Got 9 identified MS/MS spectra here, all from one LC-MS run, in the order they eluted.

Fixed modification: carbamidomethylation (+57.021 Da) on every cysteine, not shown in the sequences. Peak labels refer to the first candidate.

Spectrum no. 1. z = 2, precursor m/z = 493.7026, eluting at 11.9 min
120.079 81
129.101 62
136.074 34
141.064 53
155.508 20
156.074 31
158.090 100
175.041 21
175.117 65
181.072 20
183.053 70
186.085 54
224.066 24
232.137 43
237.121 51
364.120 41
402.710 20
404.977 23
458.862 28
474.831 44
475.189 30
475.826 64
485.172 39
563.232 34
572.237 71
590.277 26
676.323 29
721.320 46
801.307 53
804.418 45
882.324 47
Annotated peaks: 120.079 [immonium F] | 158.090 [a2] | 186.085 [b2] | 475.189 [y4] | 572.237 [y5] | 801.307 [y7]
Sequence: NADNPHGDF
Match confidence: 90%
Chemical formula: C41H55N13O16 | Calculated mass: 985.3890 Da | Share of listed intensity explained: 28% | Residues whose order the peaks leave open: N1-A2, D3-N4, H6-F9

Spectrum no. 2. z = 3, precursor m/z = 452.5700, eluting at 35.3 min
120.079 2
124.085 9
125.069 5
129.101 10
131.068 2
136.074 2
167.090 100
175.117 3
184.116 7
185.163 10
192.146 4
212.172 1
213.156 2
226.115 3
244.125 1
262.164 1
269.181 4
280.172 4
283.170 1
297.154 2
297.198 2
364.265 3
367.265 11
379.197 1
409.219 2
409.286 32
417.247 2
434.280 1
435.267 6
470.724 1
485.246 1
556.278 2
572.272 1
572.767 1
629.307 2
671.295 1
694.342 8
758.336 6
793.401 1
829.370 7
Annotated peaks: 120.079 [immonium F] | 136.074 [immonium Y] | 175.117 [y1] | 185.163 [a2] | 213.156 [b2] | 470.724 [y8-NH3²⁺] | 485.246 [y3] | 556.278 [y4] | 572.272 [y10²⁺] | 671.295 [y5] | 758.336 [y6] | 829.370 [y7]
Sequence: VLADKASDAFYR
Match confidence: 90%
Chemical formula: C61H94N16O19 | Calculated mass: 1354.6881 Da | Share of listed intensity explained: 15% | Residues whose order the peaks leave open: V1-L2, A3-K5, F10-Y11

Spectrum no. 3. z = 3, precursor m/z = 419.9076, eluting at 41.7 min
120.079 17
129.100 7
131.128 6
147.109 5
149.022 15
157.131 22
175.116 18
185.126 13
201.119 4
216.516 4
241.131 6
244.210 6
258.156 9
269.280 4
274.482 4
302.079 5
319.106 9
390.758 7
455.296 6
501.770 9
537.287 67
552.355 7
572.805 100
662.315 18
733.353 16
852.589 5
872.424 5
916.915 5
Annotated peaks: 120.079 [immonium F] | 157.131 [a2] | 175.116 [y1] | 185.126 [b2] | 501.770 [y9²⁺] | 537.287 [y10²⁺] | 572.805 [y11²⁺] | 662.315 [y6] | 733.353 [y7] | 872.424 [y8-NH3]
Sequence: IAALRAPGFGER
Match confidence: 99%
Chemical formula: C56H92N18O15 | Calculated mass: 1256.6990 Da | Share of listed intensity explained: 71% | Residues whose order the peaks leave open: L4-R5, P7-E11

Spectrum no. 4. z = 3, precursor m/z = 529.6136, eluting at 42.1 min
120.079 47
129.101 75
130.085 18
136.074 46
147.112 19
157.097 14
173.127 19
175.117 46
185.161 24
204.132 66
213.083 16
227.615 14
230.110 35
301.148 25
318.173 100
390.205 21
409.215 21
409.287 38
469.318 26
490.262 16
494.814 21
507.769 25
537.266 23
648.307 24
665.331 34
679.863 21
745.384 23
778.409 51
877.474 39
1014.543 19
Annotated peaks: 136.074 [immonium Y] | 175.117 [y1] | 213.083 [b2-NH3] | 230.110 [b2] | 409.215 [y3] | 507.769 [y8²⁺] | 537.266 [y4] | 648.307 [y5-NH3] | 665.331 [y5] | 778.409 [y6] | 877.474 [y7] | 1014.543 [y8]
Sequence: TQETLHVLQQAYR
Match confidence: 99%
Chemical formula: C69H111N21O22 | Calculated mass: 1585.8213 Da | Share of listed intensity explained: 39% | Residues whose order the peaks leave open: T1-Q2, E3-L5, A11-Y12

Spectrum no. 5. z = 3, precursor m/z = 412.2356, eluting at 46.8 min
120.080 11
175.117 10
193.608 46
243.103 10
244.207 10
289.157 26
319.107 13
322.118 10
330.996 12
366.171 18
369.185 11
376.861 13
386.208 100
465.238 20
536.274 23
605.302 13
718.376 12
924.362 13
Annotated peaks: 175.117 [y1] | 193.608 [y4²⁺] | 289.157 [y3] | 366.171 [b3] | 369.185 [y4-NH3] | 386.208 [y4] | 465.238 [b4] | 536.274 [b5] | 718.376 [b7-H2O]
Sequence: LDHVAISLPGGR
Match confidence: 99%
Chemical formula: C54H91N17O16 | Calculated mass: 1233.6830 Da | Share of listed intensity explained: 71% | Residues whose order the peaks leave open: L1-H3, I6-L8

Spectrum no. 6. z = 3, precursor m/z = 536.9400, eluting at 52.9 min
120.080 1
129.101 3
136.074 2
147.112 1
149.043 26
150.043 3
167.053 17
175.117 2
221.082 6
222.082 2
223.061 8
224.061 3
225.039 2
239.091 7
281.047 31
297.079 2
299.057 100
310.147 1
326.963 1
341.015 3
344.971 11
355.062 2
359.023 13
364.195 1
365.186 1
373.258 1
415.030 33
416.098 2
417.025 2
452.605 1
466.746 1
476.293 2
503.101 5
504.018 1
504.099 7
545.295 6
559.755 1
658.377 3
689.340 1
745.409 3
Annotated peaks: 175.117 [y1] | 545.295 [y5] | 658.377 [y6] | 745.409 [y7]
Sequence: DKGM[Oxidation]IGM[Oxidation]VSIGDVVR
Match confidence: 90%
Chemical formula: C66H117N19O23S2 | Calculated mass: 1607.8011 Da | Share of listed intensity explained: 4% | Residues whose order the peaks leave open: D1-V8, G11-V14

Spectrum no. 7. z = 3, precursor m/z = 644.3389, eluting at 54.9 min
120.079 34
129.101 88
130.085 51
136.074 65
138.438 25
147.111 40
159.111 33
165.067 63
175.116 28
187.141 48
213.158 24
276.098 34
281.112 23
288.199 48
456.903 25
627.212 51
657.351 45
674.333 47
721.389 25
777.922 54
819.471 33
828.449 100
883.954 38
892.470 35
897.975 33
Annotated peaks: 175.116 [y1] | 276.098 [b2] | 288.199 [y2] | 657.351 [y11²⁺] | 674.333 [y6] | 721.389 [y12²⁺] | 777.922 [y13²⁺] | 828.449 [y14²⁺] | 883.954 [y15-NH3²⁺] | 892.470 [y15²⁺]
Sequence: M[Oxidation]QTLQLRQELGEAELR
Match confidence: 90%
Chemical formula: C80H139N25O28S | Calculated mass: 1929.9942 Da | Share of listed intensity explained: 42% | Residues whose order the peaks leave open: L6-L10, G11-E14

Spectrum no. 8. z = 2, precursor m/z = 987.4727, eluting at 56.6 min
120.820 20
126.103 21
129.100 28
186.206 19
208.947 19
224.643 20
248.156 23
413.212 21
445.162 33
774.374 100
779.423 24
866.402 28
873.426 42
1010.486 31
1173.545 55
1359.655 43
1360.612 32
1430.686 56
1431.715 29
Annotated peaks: 129.100 [y1-H2O] | 248.156 [y2] | 445.162 [b6] | 774.374 [y7] | 873.426 [y8] | 1010.486 [y9] | 1173.545 [y10] | 1359.655 [y12] | 1430.686 [y13]
Sequence: DGASGGVASVYHVGPEGWTK
Match confidence: 90%
Chemical formula: C87H128N24O29 | Calculated mass: 1972.9279 Da | Share of listed intensity explained: 64% | Residues whose order the peaks leave open: D1-G6, S9-V10, G14-W18, T19-K20

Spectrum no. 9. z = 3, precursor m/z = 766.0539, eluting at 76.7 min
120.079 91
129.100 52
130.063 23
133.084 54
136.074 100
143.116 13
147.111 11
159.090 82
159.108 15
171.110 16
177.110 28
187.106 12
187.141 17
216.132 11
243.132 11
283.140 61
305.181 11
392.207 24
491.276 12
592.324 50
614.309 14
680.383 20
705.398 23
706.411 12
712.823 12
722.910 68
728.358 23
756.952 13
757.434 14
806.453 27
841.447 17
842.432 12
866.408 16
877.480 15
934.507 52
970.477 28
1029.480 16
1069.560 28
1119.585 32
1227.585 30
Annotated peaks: 120.079 [immonium F] | 129.100 [y1-H2O] | 133.084 [b3-H2O²⁺] | 136.074 [immonium Y] | 147.111 [y1] | 614.309 [y10²⁺] | 728.358 [b7] | 841.447 [b8] | 866.408 [y7] | 970.477 [b9] | 1029.480 [y8] | 1069.560 [b10] | 1227.585 [y10]
Sequence: KGPAPYNLEVPTYSFLEENK
Match confidence: 90%
Chemical formula: C106H158N24O33 | Calculated mass: 2295.1423 Da | Share of listed intensity explained: 41% | Residues whose order the peaks leave open: K1-N7, P11-T12, S14-N19

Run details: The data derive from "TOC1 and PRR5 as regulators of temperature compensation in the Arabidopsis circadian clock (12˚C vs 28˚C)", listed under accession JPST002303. Source species: Arabidopsis thaliana. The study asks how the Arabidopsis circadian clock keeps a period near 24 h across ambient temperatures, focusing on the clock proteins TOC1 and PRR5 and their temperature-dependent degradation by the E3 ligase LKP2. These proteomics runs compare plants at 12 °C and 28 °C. Enzyme used for proteolysis: trypsin. Acquisition details: instrument Orbitrap Exploris 480, fragmentation HCD.